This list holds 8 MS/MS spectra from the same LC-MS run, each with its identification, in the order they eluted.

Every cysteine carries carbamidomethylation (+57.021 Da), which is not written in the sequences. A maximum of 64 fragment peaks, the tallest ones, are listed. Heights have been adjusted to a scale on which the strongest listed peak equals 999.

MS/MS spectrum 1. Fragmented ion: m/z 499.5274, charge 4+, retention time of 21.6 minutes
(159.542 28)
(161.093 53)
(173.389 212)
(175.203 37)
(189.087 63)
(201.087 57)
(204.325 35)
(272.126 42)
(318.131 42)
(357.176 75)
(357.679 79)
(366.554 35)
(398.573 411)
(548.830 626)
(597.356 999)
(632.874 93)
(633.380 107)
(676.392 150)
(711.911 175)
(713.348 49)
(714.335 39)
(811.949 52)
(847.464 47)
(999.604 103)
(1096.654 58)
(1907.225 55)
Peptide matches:
1) TSIAAEASAPPPEKVAAKTR	90%
Calculated monoisotopic mass: 1994.0797 Da
Mass error: +0.4 ppm
Intensity explained: 83%
Annotated peaks:
(159.542 28) [n/a]
(161.093 53) [a2]
(173.389 212) [n/a]
(175.203 37) [n/a]
(189.087 63) [b2]
(201.087 57) [internal-AE]
(204.325 35) [n/a]
(272.126 42) [internal-AAE]
(318.131 42) [n/a]
(357.176 75) [n/a]
(357.679 79) [n/a]
(366.554 35) [n/a]
(398.573 411) [y11^3]
(548.830 626) [y10^2]
(597.356 999) [y11^2]
(632.874 93) [y12^2]
(633.380 107) [y12^2 M+1]
(676.392 150) [y13^2]
(711.911 175) [y14^2]
(713.348 49) [b8-H2O]
(714.335 39) [n/a]
(811.949 52) [y16^2]
(847.464 47) [y17^2]
(999.604 103) [y9]
(1096.654 58) [y10]
(1907.225 55) [n/a]

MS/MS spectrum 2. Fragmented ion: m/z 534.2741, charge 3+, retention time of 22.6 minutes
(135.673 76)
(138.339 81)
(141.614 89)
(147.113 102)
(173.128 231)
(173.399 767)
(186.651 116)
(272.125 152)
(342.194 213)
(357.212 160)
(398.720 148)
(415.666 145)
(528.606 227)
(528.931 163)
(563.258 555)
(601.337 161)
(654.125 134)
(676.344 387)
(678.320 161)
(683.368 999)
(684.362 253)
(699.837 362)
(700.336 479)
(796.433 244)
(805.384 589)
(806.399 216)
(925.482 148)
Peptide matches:
1) RYQDIELGDHQVK	90%
Calculated monoisotopic mass: 1599.8005 Da
Mass error: -0.0 ppm
Intensity explained: 37%
Annotated peaks:
(135.673 76) [n/a]
(138.339 81) [n/a]
(141.614 89) [n/a]
(147.113 102) [y1]
(173.128 231) [n/a]
(173.399 767) [n/a]
(186.651 116) [n/a]
(272.125 152) [n/a]
(342.194 213) [n/a]
(357.212 160) [y3-NH3]
(398.720 148) [y7^2]
(415.666 145) [n/a]
(528.606 227) [prec-NH3^3]
(528.931 163) [n/a]
(563.258 555) [b4]
(601.337 161) [n/a]
(654.125 134) [n/a]
(676.344 387) [b5]
(678.320 161) [b11^2]
(683.368 999) [n/a]
(684.362 253) [n/a]
(699.837 362) [n/a]
(700.336 479) [n/a]
(796.433 244) [y7]
(805.384 589) [b6]
(806.399 216) [n/a]
(925.482 148) [y8]

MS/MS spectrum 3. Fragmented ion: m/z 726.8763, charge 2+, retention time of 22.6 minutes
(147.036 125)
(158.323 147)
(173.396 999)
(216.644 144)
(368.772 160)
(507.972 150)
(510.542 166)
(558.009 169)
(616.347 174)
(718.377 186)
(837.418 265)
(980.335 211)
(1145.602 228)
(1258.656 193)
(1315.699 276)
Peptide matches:
1) HGLEASEIGANQVK	90%
Calculated monoisotopic mass: 1451.7369 Da
Mass error: +0.8 ppm
Intensity explained: 20%
Annotated peaks:
(147.036 125) [n/a]
(158.323 147) [n/a]
(173.396 999) [n/a]
(216.644 144) [n/a]
(368.772 160) [n/a]
(507.972 150) [n/a]
(510.542 166) [n/a]
(558.009 169) [n/a]
(616.347 174) [y6]
(718.377 186) [n/a]
(837.418 265) [b8]
(980.335 211) [n/a]
(1145.602 228) [n/a]
(1258.656 193) [n/a]
(1315.699 276) [y13]

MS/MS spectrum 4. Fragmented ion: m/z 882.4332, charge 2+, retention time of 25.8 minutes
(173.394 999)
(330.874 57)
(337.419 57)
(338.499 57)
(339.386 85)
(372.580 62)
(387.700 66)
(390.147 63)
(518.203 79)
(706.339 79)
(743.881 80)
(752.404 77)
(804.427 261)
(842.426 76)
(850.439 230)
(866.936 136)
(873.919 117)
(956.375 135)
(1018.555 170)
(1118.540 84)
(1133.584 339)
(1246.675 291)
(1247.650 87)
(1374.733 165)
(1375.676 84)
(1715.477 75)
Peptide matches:
1) M[+15.9949]NQQLDTLGIEDSKR	90%
Calculated monoisotopic mass: 1762.8520 Da
Mass error: -0.1 ppm
Intensity explained: 43%
Annotated peaks:
(173.394 999) [n/a]
(330.874 57) [n/a]
(337.419 57) [n/a]
(338.499 57) [n/a]
(339.386 85) [n/a]
(372.580 62) [n/a]
(387.700 66) [n/a]
(390.147 63) [b3]
(518.203 79) [b4]
(706.339 79) [n/a]
(743.881 80) [n/a]
(752.404 77) [n/a]
(804.427 261) [y7]
(842.426 76) [n/a]
(850.439 230) [prec-CH4SO^2]
(866.936 136) [n/a]
(873.919 117) [prec-NH3^2]
(956.375 135) [n/a]
(1018.555 170) [y9]
(1118.540 84) [n/a]
(1133.584 339) [y10]
(1246.675 291) [y11]
(1247.650 87) [n/a]
(1374.733 165) [y12]
(1375.676 84) [n/a]
(1715.477 75) [n/a]

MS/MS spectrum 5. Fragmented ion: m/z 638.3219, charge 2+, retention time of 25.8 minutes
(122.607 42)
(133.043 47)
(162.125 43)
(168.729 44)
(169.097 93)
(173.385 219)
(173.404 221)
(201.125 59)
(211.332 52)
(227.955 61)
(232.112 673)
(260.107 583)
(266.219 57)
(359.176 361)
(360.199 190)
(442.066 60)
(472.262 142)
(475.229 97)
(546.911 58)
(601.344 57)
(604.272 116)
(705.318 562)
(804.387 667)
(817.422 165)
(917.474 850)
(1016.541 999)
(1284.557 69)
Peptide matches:
1) CVVLVTEDGQR	99%
Calculated monoisotopic mass: 1274.6289 Da
Mass error: +0.3 ppm
Intensity explained: 81%
Annotated peaks:
(122.607 42) [n/a]
(133.043 47) [a1]
(162.125 43) [n/a]
(168.729 44) [n/a]
(169.097 93) [n/a]
(173.385 219) [n/a]
(173.404 221) [n/a]
(201.125 59) [internal-VT]
(211.332 52) [n/a]
(227.955 61) [n/a]
(232.112 673) [a2]
(260.107 583) [b2]
(266.219 57) [n/a]
(359.176 361) [b3]
(360.199 190) [y3]
(442.066 60) [n/a]
(472.262 142) [b4]
(475.229 97) [y4]
(546.911 58) [n/a]
(601.344 57) [n/a]
(604.272 116) [y5]
(705.318 562) [y6]
(804.387 667) [y7]
(817.422 165) [n/a]
(917.474 850) [y8]
(1016.541 999) [y9]
(1284.557 69) [n/a]

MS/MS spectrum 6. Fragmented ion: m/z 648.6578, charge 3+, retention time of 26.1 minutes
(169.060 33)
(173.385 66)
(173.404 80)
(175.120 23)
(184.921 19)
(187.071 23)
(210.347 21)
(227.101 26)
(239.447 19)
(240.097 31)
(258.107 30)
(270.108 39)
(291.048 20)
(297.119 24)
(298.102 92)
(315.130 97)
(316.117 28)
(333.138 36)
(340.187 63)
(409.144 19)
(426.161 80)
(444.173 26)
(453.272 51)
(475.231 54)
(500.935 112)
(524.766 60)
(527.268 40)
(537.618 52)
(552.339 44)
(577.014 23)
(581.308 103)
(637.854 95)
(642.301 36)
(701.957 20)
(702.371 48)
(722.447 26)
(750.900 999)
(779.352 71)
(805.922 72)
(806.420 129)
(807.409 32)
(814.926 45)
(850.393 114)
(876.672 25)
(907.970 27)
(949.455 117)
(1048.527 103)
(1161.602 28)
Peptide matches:
1) EGEQPELIVVAHDQSHR	99%
Calculated monoisotopic mass: 1942.9497 Da
Mass error: +1.0 ppm
Intensity explained: 82%
Annotated peaks:
(169.060 33) [b2-H2O]
(173.385 66) [n/a]
(173.404 80) [n/a]
(175.120 23) [y1]
(184.921 19) [n/a]
(187.071 23) [b2]
(210.347 21) [n/a]
(227.101 26) [internal-PE]
(239.447 19) [n/a]
(240.097 31) [internal-EQ-H2O]
(258.107 30) [internal-EQ]
(270.108 39) [n/a]
(291.048 20) [n/a]
(297.119 24) [internal-GEQ-H2O]
(298.102 92) [b3-H2O]
(315.130 97) [internal-GEQ]
(316.117 28) [b3]
(333.138 36) [n/a]
(340.187 63) [internal-PEL]
(409.144 19) [n/a]
(426.161 80) [b4-H2O]
(444.173 26) [b4]
(453.272 51) [internal-PELI]
(475.231 54) [y8^2]
(500.935 112) [n/a]
(524.766 60) [y9^2]
(527.268 40) [y4]
(537.618 52) [n/a]
(552.339 44) [internal-PELIV]
(577.014 23) [n/a]
(581.308 103) [y10^2]
(637.854 95) [y11^2]
(642.301 36) [y5]
(701.957 20) [n/a]
(702.371 48) [y12^2]
(722.447 26) [n/a]
(750.900 999) [y13^2]
(779.352 71) [y6]
(805.922 72) [y14-H2O^2]
(806.420 129) [y14-NH3^2]
(807.409 32) [n/a]
(814.926 45) [y14^2]
(850.393 114) [y7]
(876.672 25) [n/a]
(907.970 27) [y16^2]
(949.455 117) [y8]
(1048.527 103) [y9]
(1161.602 28) [y10]

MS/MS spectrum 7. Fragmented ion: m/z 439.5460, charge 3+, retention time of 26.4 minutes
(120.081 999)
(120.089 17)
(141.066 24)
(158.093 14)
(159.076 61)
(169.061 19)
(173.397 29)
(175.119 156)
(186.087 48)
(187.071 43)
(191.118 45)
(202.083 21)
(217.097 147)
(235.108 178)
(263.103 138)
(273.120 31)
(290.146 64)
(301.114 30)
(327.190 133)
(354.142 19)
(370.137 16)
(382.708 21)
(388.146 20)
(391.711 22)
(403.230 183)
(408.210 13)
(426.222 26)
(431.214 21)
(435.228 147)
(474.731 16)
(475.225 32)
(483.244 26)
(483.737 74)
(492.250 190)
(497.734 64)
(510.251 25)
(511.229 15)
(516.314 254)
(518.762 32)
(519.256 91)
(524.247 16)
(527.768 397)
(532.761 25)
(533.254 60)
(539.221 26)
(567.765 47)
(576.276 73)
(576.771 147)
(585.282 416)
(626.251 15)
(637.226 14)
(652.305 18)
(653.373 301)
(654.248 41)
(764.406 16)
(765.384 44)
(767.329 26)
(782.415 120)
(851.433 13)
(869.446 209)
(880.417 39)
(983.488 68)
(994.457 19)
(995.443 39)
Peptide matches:
1) FDANSEHLLDR	99%
Calculated monoisotopic mass: 1315.6157 Da
Mass error: +0.4 ppm
Intensity explained: 85%
Annotated peaks:
(120.081 999) [imm(F)]
(120.089 17) [n/a]
(141.066 24) [n/a]
(158.093 14) [y1-NH3]
(159.076 61) [internal-DA-CO]
(169.061 19) [n/a]
(173.397 29) [n/a]
(175.119 156) [y1]
(186.087 48) [internal-AN]
(187.071 43) [internal-DA]
(191.118 45) [n/a]
(202.083 21) [internal-NS]
(217.097 147) [n/a]
(235.108 178) [a2]
(263.103 138) [b2]
(273.120 31) [y2-NH3]
(290.146 64) [y2]
(301.114 30) [internal-DAN]
(327.190 133) [y5^2]
(354.142 19) [internal-SEH]
(370.137 16) [n/a]
(382.708 21) [y6-H2O^2]
(388.146 20) [internal-DANS]
(391.711 22) [y6^2]
(403.230 183) [y3]
(408.210 13) [n/a]
(426.222 26) [y7-H2O^2]
(431.214 21) [n/a]
(435.228 147) [y7^2]
(474.731 16) [n/a]
(475.225 32) [n/a]
(483.244 26) [y8-H2O^2]
(483.737 74) [y8-NH3^2]
(492.250 190) [y8^2]
(497.734 64) [n/a]
(510.251 25) [n/a]
(511.229 15) [n/a]
(516.314 254) [y4]
(518.762 32) [y9-H2O^2]
(519.256 91) [y9-NH3^2]
(524.247 16) [n/a]
(527.768 397) [y9^2]
(532.761 25) [n/a]
(533.254 60) [n/a]
(539.221 26) [n/a]
(567.765 47) [n/a]
(576.276 73) [y10-H2O^2]
(576.771 147) [y10-NH3^2]
(585.282 416) [y10^2]
(626.251 15) [n/a]
(637.226 14) [n/a]
(652.305 18) [n/a]
(653.373 301) [y5]
(654.248 41) [n/a]
(764.406 16) [y6-H2O]
(765.384 44) [y6-NH3]
(767.329 26) [n/a]
(782.415 120) [y6]
(851.433 13) [y7-H2O]
(869.446 209) [y7]
(880.417 39) [n/a]
(983.488 68) [y8]
(994.457 19) [n/a]
(995.443 39) [n/a]

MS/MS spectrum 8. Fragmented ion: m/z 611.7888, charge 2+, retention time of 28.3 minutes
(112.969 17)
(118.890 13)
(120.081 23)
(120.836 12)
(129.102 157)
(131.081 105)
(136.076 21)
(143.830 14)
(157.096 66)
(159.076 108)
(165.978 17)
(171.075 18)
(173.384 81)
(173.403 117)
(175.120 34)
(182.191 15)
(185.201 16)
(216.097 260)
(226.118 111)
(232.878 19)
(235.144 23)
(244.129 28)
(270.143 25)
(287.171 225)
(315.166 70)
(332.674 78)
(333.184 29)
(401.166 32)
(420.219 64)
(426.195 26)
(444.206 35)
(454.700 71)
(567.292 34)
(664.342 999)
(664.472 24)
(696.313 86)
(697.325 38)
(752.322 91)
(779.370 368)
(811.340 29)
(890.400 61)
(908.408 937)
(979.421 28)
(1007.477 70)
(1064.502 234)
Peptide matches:
1) SAGVEDPFSSAR	99%
Calculated monoisotopic mass: 1221.5626 Da
Mass error: +0.4 ppm
Intensity explained: 83%
Annotated peaks:
(112.969 17) [n/a]
(118.890 13) [n/a]
(120.081 23) [imm(F)]
(120.836 12) [n/a]
(129.102 157) [internal-GV-CO]
(131.081 105) [a2]
(136.076 21) [n/a]
(143.830 14) [n/a]
(157.096 66) [internal-GV]
(159.076 108) [b2]
(165.978 17) [n/a]
(171.075 18) [n/a]
(173.384 81) [n/a]
(173.403 117) [n/a]
(175.120 34) [y1]
(182.191 15) [n/a]
(185.201 16) [n/a]
(216.097 260) [b3]
(226.118 111) [n/a]
(232.878 19) [n/a]
(235.144 23) [n/a]
(244.129 28) [n/a]
(270.143 25) [n/a]
(287.171 225) [a4]
(315.166 70) [b4]
(332.674 78) [y6^2]
(333.184 29) [y3]
(401.166 32) [internal-GVED]
(420.219 64) [y4]
(426.195 26) [b5-H2O]
(444.206 35) [b5]
(454.700 71) [y8^2]
(567.292 34) [y5]
(664.342 999) [y6]
(664.472 24) [n/a]
(696.313 86) [n/a]
(697.325 38) [n/a]
(752.322 91) [n/a]
(779.370 368) [y7]
(811.340 29) [n/a]
(890.400 61) [b9]
(908.408 937) [y8]
(979.421 28) [n/a]
(1007.477 70) [y9]
(1064.502 234) [y10]

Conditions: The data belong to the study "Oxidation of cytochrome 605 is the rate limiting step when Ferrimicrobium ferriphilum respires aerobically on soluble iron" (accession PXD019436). Sample species: Ferrimicrobium acidiphilum DSM 19497. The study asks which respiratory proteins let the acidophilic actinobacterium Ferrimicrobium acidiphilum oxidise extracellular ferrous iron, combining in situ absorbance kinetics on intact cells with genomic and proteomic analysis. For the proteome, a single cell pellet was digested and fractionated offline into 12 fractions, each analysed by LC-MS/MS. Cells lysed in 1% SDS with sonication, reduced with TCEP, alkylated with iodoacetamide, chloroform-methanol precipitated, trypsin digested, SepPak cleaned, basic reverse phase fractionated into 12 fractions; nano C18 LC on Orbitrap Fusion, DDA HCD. Recorded for this sample: run type: fraction series; strain: DSM 19497; material: cells; fraction: basic reverse phase fraction 05. Proteins were digested with trypsin. The mass spectrometer used was Orbitrap Fusion, with HCD as the fragmentation method.